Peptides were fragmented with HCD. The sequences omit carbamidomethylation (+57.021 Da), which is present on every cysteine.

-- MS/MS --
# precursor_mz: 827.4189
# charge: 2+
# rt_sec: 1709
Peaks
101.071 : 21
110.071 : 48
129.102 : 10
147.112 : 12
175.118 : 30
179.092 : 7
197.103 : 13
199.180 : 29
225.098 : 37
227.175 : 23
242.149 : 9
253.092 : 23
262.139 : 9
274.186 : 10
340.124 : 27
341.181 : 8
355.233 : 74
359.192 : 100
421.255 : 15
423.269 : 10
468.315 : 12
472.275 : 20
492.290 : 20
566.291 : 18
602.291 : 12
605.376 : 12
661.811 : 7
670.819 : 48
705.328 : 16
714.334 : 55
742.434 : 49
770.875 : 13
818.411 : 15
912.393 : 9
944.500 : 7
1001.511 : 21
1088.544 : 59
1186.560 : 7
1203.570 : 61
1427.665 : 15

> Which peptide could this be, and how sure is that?
LLSHDSGSDHLAFVR
Chance of being right: 99%
Not ruled out: -

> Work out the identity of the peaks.
110.07 -> imm H, 175.12 -> y1, 197.10 -> internal-SH-CO, 199.18 -> a2, 225.10 -> internal-SH, 227.18 -> b2, 253.09 -> internal-HD, 274.19 -> y2, 340.12 -> internal-SHD, 421.26 -> y3, 492.29 -> y4, 566.29 -> b5, 602.29 -> y11^2, 605.38 -> y5, 661.81 -> y12-H2O^2, 670.82 -> y12^2, 705.33 -> y13-H2O^2, 714.33 -> y13^2, 742.43 -> y6, 770.88 -> y14^2, 818.41 -> precursor-H2O^2, 944.50 -> y8, 1001.51 -> y9, 1088.54 -> y10, 1203.57 -> y11, 1427.67 -> y13